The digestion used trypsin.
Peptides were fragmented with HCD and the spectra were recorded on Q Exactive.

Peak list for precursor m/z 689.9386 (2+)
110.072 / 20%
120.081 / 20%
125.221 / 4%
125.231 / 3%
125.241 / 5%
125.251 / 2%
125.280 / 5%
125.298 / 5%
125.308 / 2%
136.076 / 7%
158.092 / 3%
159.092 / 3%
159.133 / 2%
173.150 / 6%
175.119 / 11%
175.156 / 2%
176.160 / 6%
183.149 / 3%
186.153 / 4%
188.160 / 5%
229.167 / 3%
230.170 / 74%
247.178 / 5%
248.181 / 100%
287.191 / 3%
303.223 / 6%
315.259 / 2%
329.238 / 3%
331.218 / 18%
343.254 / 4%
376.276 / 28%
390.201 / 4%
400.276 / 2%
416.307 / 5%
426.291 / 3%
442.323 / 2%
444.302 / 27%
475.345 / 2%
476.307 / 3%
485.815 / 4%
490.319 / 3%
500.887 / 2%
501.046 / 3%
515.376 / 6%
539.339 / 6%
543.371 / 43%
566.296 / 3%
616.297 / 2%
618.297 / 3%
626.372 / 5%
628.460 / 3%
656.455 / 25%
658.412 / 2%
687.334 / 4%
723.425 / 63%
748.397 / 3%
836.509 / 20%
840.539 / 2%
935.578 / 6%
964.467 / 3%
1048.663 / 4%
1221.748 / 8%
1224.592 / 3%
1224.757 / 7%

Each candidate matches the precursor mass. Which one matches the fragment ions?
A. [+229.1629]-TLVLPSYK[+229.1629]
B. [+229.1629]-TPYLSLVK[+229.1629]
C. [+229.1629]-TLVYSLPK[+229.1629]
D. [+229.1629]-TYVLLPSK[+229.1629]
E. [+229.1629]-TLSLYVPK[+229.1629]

Option A. b and y ions matched to peaks: 12 for A, 5 for B, 7 for C, 3 for D and 5 for E.

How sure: 99%
Matched peaks:
230.17 intact tag
723.43 y4+
543.37 b3+
376.28 y1+
444.30 b2+
656.46 b4+
836.51 y5+
331.22 b1+
136.08 immonium Y
515.38 a3+
935.58 y6+
539.34 y2+
303.22 a1+
416.31 a2+
626.37 y3+
1048.66 y7+
628.46 a4+
426.29 b2-H2O+
840.54 b6+